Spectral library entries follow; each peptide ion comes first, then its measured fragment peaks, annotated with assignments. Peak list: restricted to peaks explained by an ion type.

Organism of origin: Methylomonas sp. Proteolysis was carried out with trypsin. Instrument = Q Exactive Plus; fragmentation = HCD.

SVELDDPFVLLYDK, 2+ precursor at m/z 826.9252
[102.0555, 7.7] "E immonium", [120.0812, 5.7] "F immonium",
[129.1026, 6.0] "y1-H2O", [130.0865, 5.1] "y1-NH3",
[136.0757, 3.7] "Y immonium", [147.1129, 10.7] "y1",
[159.1129, 100.0] "a2", [187.1079, 60.0] "b2",
[201.1234, 3.3] "int VE-CO", [213.1598, 2.6] "int VL",
[215.1392, 15.0] "int EL-CO", [217.1337, 6.6] "int PF-CO",
[225.1235, 8.5] "int EL-H2O", [227.1760, 3.1] "int LL",
[229.1190, 5.2] "int VE", [243.1341, 4.3] "int EL",
[245.1291, 10.0] "int PF", [262.1391, 13.8] "y2",
[298.1396, 2.8] "b3-H2O", [316.1506, 26.5] "b3",
[328.1139, 3.7] "int DDP", [344.1472, 3.4] "int LDD",
[344.1977, 14.9] "int PFV", [360.1554, 4.4] "int DPF",
[425.2031, 18.8] "y3", [457.2823, 10.4] "int PFVL",
[459.2250, 4.4] "int DPFV", [475.1812, 4.7] "int DDPF",
[497.7834, 2.7] "y8++", [538.2871, 18.4] "y4",
[570.3671, 6.6] "int PFVLL", [651.3715, 20.5] "y5",
[733.4340, 2.4] "int PFVLLY", [750.4405, 8.3] "y6",
[897.5115, 3.8] "y7", [994.5612, 25.4] "y8",
[1109.5911, 5.8] "y9", [1224.6150, 8.9] "y10",
[1337.7048, 4.4] "y11", [1466.7399, 3.1] "y12"
Confidence: 0.99

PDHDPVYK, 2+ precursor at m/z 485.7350
[101.1078, 4.4] "K immonium", [110.0717, 59.9] "H immonium",
[129.1024, 74.7] "y1-H2O", [130.0865, 68.2] "y1-NH3",
[136.0758, 100.0] "Y immonium", [147.1128, 78.9] "y1",
[169.1335, 21.5] "int PV-CO", [185.0921, 24.9] "a2",
[195.0760, 13.9] "b2-H2O", [197.1286, 25.0] "int PV",
[213.0870, 17.4] "b2", [225.0981, 4.7] "int DH-CO",
[233.0905, 4.3] "b4++", [253.0931, 77.0] "int DH",
[281.6162, 6.6] "b5++", [292.1656, 16.0] "y2-H2O",
[293.1472, 4.0] "y2-NH3", [310.1759, 92.9] "y2",
[312.1545, 11.9] "int DPV", [322.1508, 4.5] "a3",
[332.1347, 9.6] "b3-H2O", [350.1465, 23.8] "b3",
[360.1911, 12.6] "int PVY", [368.1191, 37.6] "int DHD",
[379.6954, 17.3] "y6++", [409.2472, 6.7] "y3",
[437.2117, 9.0] "y7++", [447.1619, 37.0] "b4-H2O",
[449.2152, 14.2] "int HDPV", [465.1729, 87.8] "b4",
[506.2976, 83.6] "y4", [544.2158, 3.6] "b5-H2O",
[562.2249, 22.1] "b5", [621.3254, 12.7] "y5",
[633.2971, 9.4] "a6", [661.2934, 20.3] "b6",
[758.3814, 13.3] "y6", [873.4091, 12.5] "y7"
Confidence: 0.99

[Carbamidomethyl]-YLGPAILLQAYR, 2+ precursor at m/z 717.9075
[101.0715, 2.1] "Q immonium", [127.0867, 2.8] "int GP-CO",
[136.0759, 9.2] "Y immonium", [141.1024, 2.0] "int PA-CO",
[155.0815, 3.1] "int GP", [158.0925, 2.9] "y1-NH3",
[169.0975, 5.1] "int PA", [175.1191, 12.3] "y1",
[193.0973, 100.0] "a1", [226.1185, 6.9] "int GPA",
[282.1810, 4.0] "int PAI", [306.1812, 72.9] "a2",
[334.1766, 7.8] "b2", [338.1798, 2.0] "y2",
[339.2034, 4.3] "int LGPA", [391.1987, 4.2] "b3",
[395.2656, 2.5] "int PAIL", [409.2195, 3.4] "y3",
[537.2800, 5.5] "y4", [650.3633, 10.5] "y5",
[763.4465, 18.1] "y6", [876.5310, 8.1] "y7",
[947.5718, 5.5] "y8", [1044.6219, 20.7] "y9",
[1101.6425, 73.5] "y10", [1214.7266, 9.3] "y11"
Confidence: 0.85

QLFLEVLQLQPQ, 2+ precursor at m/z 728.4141
[101.0714, 7.8] "a1", [102.0553, 2.4] "E immonium",
[120.0812, 18.4] "F immonium", [130.0500, 5.6] "y1-NH3",
[147.0765, 31.2] "y1", [201.1234, 3.4] "int EV-CO",
[214.1550, 4.2] "a2", [224.1403, 2.8] "b2-H2O",
[225.1231, 3.7] "b2-NH3", [226.1191, 2.5] "y2-H2O",
[227.1027, 8.6] "y2-NH3", [229.1187, 2.7] "int EV",
[233.1651, 3.9] "int LF-CO", [242.1502, 15.5] "b2",
[243.1343, 4.2] "int LE", [244.1293, 100.0] "y2",
[261.1592, 6.8] "int LF", [341.2190, 3.4] "int VLQ",
[354.1771, 3.7] "y3-H2O", [372.1911, 3.6] "y3",
[389.2199, 6.8] "b3", [390.2043, 3.4] "int FLE",
[485.2769, 4.6] "y4", [489.2705, 3.1] "int FLEV",
[502.3016, 3.1] "b4", [613.3374, 3.4] "y5",
[614.3230, 5.5] "b5-NH3", [631.3476, 4.7] "b5",
[712.3943, 4.3] "b6-H2O", [713.3857, 4.0] "b6-NH3",
[730.4170, 6.3] "b6", [843.5032, 2.3] "b7",
[971.5597, 2.1] "b8"
Confidence: 0.99